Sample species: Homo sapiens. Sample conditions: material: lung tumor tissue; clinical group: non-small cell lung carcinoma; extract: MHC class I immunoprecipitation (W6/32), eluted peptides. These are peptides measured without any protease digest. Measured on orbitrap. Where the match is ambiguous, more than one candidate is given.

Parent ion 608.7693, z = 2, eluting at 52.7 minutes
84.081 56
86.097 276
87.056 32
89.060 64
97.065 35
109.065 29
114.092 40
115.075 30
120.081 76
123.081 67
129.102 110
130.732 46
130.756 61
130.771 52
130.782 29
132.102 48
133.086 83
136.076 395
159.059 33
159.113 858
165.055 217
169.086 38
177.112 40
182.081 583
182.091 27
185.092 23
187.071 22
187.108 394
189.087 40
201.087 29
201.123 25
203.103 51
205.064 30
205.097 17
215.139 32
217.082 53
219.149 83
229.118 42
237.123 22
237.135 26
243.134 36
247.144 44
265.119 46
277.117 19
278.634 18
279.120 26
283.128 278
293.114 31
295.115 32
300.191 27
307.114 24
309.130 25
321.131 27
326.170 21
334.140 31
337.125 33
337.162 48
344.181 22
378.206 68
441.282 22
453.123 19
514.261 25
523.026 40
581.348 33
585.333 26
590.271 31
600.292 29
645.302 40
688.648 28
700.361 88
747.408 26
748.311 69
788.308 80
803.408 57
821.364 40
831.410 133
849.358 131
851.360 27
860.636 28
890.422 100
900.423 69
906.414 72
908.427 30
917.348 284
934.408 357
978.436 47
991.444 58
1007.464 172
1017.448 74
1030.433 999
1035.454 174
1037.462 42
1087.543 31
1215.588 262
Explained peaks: 182.081 = y1 | 283.128 = y2 | 788.308 = y6 | 917.348 = y7 | 1030.433 = y8 | 187.108 = b2 | 300.191 = b3 | 585.333 = b5 | 700.361 = b6 | 831.410 = b7 | 934.408 = b8 | 1035.454 = b9 | 265.119 = y2-H2O | 1017.448 = b9-H2O | 159.113 = a2 | 803.408 = a7 | 906.414 = a8 | 1007.464 = a9 | 205.064 = internal CT | 215.139 = internal IE-CO | 243.134 = internal IE | 514.261 = internal IERD | 86.097 = imm L/I | 136.076 = imm Y
Assignment: SVIERDMCTY
Conf.: confident
Bonds covered: 8 of 9 | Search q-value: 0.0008 | From protein: Sciellin (SCEL, O95171) | Order taken from the database: S1-V2